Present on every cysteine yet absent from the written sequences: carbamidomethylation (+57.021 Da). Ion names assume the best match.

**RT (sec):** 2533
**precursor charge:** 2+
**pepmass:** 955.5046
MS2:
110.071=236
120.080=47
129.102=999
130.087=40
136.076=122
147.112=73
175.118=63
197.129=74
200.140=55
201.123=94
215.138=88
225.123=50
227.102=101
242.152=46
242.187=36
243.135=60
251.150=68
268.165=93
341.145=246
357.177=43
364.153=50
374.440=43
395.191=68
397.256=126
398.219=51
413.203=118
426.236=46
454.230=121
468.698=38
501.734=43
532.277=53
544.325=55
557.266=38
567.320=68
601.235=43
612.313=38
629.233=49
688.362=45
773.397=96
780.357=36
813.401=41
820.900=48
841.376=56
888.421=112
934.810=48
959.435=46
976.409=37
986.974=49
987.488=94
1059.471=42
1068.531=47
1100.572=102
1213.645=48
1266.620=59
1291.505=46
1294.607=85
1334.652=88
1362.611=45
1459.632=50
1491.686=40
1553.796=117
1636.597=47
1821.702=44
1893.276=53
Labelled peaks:
* 147.112 = y1 +K
* 397.256 = y3 +HI
* 544.325 = y4 +F
* 773.397 = y6 +ND
* 888.421 = y7 +D
* 987.488 = y8 +V
* 1100.572 = y9 +L
* 1553.796 = y13
* 129.102 = y1-H2O
* 130.087 = y1-NH3
* 242.187 = y2-H2O
* 201.123 = a2
* 341.145 = PEN internal
* 357.177 = ENI internal
* 398.219 = FHI internal
* 454.230 = PENI internal
* 110.071 = immonium H
* 120.080 = immonium F
Best hit: DLKPENILVDNDFHIK, very high
Theoretical neutral mass: 1908.9945 Da | Cleavages seen: 8 of 15 | Stretches of unproven order: D1-K3, P4-I7, N11-D12, H14-I15

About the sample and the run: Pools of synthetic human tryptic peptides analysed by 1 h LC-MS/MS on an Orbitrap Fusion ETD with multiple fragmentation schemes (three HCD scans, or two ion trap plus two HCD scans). Conditions of this sample: run type: standard. Fragmentation type: HCD. Sample: chemically synthesised peptides.